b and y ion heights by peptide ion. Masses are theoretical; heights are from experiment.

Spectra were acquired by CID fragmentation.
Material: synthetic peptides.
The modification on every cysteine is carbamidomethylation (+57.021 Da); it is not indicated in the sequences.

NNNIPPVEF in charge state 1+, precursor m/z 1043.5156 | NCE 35
BEGIN PEAKS
491.25 (2) <y4>
588.30 (100) <y5>
701.39 (4) <y6>
749.39 (6) <b7>
878.44 (14) <b8>
END PEAKS

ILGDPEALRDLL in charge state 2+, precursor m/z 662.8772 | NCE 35
BEGIN PEAKS
227.18 (17) <b2>
245.19 (1) <y2>
284.20 (3) <b3>
360.21 (2) <y3>
399.22 (28) <b4>
415.24 (2) <y7(2+)>
463.77 (21) <y8(2+)>
483.27 (9) <b9(2+)>
496.28 (2) <b5>
516.31 (12) <y4>
521.28 (8) <y9(2+)>
540.79 (34) <b10(2+)>
549.79 (17) <y10(2+)>
597.33 (100) <b11(2+)>
606.34 (25) <y11(2+)>
625.32 (12) <b6>
629.40 (11) <y5>
696.36 (8) <b7>
700.44 (6) <y6>
809.44 (11) <b8>
829.48 (2) <y7>
926.53 (92) <y8>
965.54 (9) <b9>
1041.56 (5) <y9>
1080.57 (15) <b10>
1098.58 (49) <y10>
1193.65 (7) <b11>
1211.66 (3) <y11>
END PEAKS

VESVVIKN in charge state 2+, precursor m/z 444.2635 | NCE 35
BEGIN PEAKS
133.06 (7) <y1>
229.12 (52) <b2>
261.16 (18) <y2>
316.15 (7) <b3>
330.21 (2) <y6(2+)>
374.24 (18) <y3>
378.24 (13) <b7(2+)>
394.73 (3) <y7(2+)>
415.22 (9) <b4>
473.31 (25) <y4>
514.29 (10) <b5>
572.38 (10) <y5>
627.37 (20) <b6>
659.41 (100) <y6>
755.47 (24) <b7>
788.45 (3) <y7>
END PEAKS

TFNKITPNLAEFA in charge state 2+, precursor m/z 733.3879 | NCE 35
BEGIN PEAKS
237.12 (9) <y2>
249.12 (2) <b2>
353.20 (1) <b6(2+)>
366.17 (3) <y3>
437.20 (6) <y4>
458.75 (1) <b8(2+)>
491.26 (12) <b4>
515.29 (3) <b9(2+)>
550.29 (3) <y5>
550.81 (7) <b10(2+)>
552.31 (2) <y10(2+)>
604.35 (37) <b5>
609.33 (7) <y11(2+)>
615.33 (40) <b11(2+)>
664.33 (3) <y6>
682.86 (4) <y12(2+)>
688.86 (93) <b12(2+)>
705.39 (100) <b6>
761.38 (93) <y7>
802.45 (2) <b7>
862.43 (38) <y8>
916.49 (7) <b8>
975.51 (7) <y9>
1029.57 (24) <b9>
1100.61 (19) <b10>
1103.61 (3) <y10>
1217.65 (8) <y11>
1229.65 (33) <b11>
END PEAKS

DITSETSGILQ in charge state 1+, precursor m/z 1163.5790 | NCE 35
BEGIN PEAKS
517.30 (3) <y5>
618.35 (5) <y6>
647.29 (2) <b6>
734.32 (3) <b7>
747.39 (2) <y7>
791.34 (15) <b8>
834.42 (3) <y8>
904.43 (100) <b9>
935.47 (4) <y9>
1017.51 (68) <b10>
END PEAKS

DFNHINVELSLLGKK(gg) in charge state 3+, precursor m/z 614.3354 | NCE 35
BEGIN PEAKS
261.16 (11) <y1>
263.10 (48) <b2>
314.15 (1) <b5(2+)>
336.72 (2) <y5(2+)>
371.17 (1) <b6(2+)>
380.24 (2) <y6(2+)>
389.25 (8) <y2>
420.70 (1) <b7(2+)>
436.78 (4) <y7(2+)>
446.27 (100) <y3>
485.22 (8) <b8(2+)>
501.30 (3) <y8(2+)>
514.20 (3) <b4>
541.77 (76) <b9(2+)>
550.84 (2) <y9(2+)>
559.36 (65) <y4>
585.28 (24) <b10(2+)>
607.86 (3) <y10(2+)>
627.29 (4) <b5>
641.82 (20) <b11(2+)>
664.40 (1) <y11(2+)>
672.44 (14) <y5>
698.37 (33) <b12(2+)>
726.88 (4) <b13(2+)>
732.93 (3) <y12(2+)>
741.33 (4) <b6>
759.47 (16) <y6>
789.95 (7) <y13(2+)>
790.93 (8) <b14(2+)>
840.40 (7) <b7>
863.49 (1) <y14(2+)>
872.56 (5) <y7>
969.44 (10) <b8>
1082.53 (4) <b9>
1169.56 (3) <b10>
1282.64 (2) <b11>
END PEAKS

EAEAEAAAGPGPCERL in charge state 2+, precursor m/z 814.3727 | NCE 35
BEGIN PEAKS
288.20 (2) <y2>
330.13 (2) <b3>
401.17 (2) <b4>
417.25 (2) <y3>
443.22 (1) <y8(2+)>
514.25 (1) <y10(2+)>
530.21 (4) <b5>
601.25 (6) <b6>
614.29 (4) <y12(2+)>
649.81 (5) <y13(2+)>
672.28 (20) <b7>
674.33 (11) <y5>
714.33 (5) <y14(2+)>
731.35 (4) <y6>
743.32 (53) <b8>
748.83 (28) <b15(2+)>
749.85 (3) <y15(2+)>
800.34 (24) <b9>
828.40 (65) <y7>
885.42 (100) <y8>
897.39 (2) <b10>
954.42 (6) <b11>
956.46 (32) <y9>
1027.50 (20) <y10>
1051.47 (2) <b12>
1098.54 (13) <y11>
1211.50 (2) <b13>
1227.58 (3) <y12>
1298.62 (4) <y13>
1340.54 (2) <b14>
END PEAKS

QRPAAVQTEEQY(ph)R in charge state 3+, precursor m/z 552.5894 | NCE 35
BEGIN PEAKS
175.12 (2) <y1>
209.58 (1) <y2(2+)>
262.65 (2) <b5(2+)>
273.61 (2) <y3(2+)>
285.17 (12) <b2>
312.18 (30) <b6(2+)>
338.13 (7) <y4(2+)>
376.21 (90) <b7(2+)>
402.65 (13) <y5(2+)>
418.15 (52) <y2>
426.74 (75) <b8(2+)>
453.26 (100) <b4>
491.26 (90) <b9(2+)>
517.20 (36) <y7(2+)>
524.29 (56) <b5>
546.21 (19) <y3>
566.74 (13) <y8(2+)>
602.26 (6) <y9(2+)>
619.81 (25) <b11(2+)>
623.36 (71) <b6>
637.77 (1) <y10(2+)>
675.25 (68) <y4>
686.30 (11) <y11(2+)>
741.32 (11) <b12(2+)>
751.42 (46) <b7>
804.29 (35) <y5>
852.47 (9) <b8>
905.34 (63) <y6>
981.51 (4) <b9>
1033.40 (2) <y7>
END PEAKS

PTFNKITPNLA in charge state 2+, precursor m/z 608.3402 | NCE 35
BEGIN PEAKS
199.11 (6) <b2>
203.14 (2) <y2>
317.18 (1) <y3>
346.18 (3) <b3>
351.20 (2) <b6(2+)>
401.73 (4) <b7(2+)>
414.23 (61) <y4>
435.76 (1) <y8(2+)>
450.25 (5) <b8(2+)>
460.22 (6) <b4>
507.27 (35) <b9(2+)>
509.29 (6) <y9(2+)>
515.28 (38) <y5>
559.81 (8) <y10(2+)>
563.82 (100) <b10(2+)>
588.31 (19) <b5>
628.37 (3) <y6>
701.40 (43) <b6>
756.46 (8) <y7>
802.45 (83) <b7>
870.50 (13) <y8>
899.50 (3) <b8>
1013.54 (11) <b9>
1017.57 (32) <y9>
1118.62 (8) <y10>
END PEAKS

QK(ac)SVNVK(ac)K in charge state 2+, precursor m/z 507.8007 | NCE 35
BEGIN PEAKS
147.11 (5) <y1>
299.17 (15) <b2>
300.16 (3) <b5(2+)>
317.22 (40) <y2>
386.20 (2) <b3>
416.29 (20) <y3>
434.75 (1) <b7(2+)>
443.77 (4) <y7(2+)>
485.27 (3) <b4>
530.33 (89) <y4>
629.40 (21) <y5>
698.38 (7) <b6>
716.43 (100) <y6>
868.49 (6) <b7>
886.54 (2) <y7>
END PEAKS